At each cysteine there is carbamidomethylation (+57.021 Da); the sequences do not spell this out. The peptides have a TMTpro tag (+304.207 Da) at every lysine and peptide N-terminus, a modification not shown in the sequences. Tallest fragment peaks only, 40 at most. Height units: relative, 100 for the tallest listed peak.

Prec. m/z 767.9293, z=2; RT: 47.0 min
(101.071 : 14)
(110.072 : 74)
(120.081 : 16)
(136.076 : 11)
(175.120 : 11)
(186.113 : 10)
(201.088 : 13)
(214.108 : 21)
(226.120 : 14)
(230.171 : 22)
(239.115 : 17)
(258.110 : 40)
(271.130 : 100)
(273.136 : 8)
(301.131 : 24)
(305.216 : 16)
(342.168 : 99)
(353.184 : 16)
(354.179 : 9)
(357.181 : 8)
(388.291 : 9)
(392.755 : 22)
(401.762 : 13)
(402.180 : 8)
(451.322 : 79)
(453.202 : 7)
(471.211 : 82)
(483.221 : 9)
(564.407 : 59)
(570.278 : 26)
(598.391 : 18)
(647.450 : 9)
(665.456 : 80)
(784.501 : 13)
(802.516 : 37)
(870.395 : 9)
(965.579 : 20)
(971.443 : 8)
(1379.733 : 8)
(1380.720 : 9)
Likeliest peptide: ECFETLK
How sure: likely
Also possible: n/a
Measured neutral mass: 1533.844 Da
Explained peaks:
451.322 → y1
564.407 → y2
665.456 → y3
870.395 → b4
971.443 → b5
647.450 → y3-H2O
120.081 → imm F
305.216 → whole tag

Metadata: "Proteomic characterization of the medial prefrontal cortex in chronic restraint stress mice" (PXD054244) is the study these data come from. The biological material was derived from Mus musculus. Experimental condition: material: medial prefrontal cortex. Proteolysis: trypsin. Mass spectrometer: Orbitrap Fusion Lumos.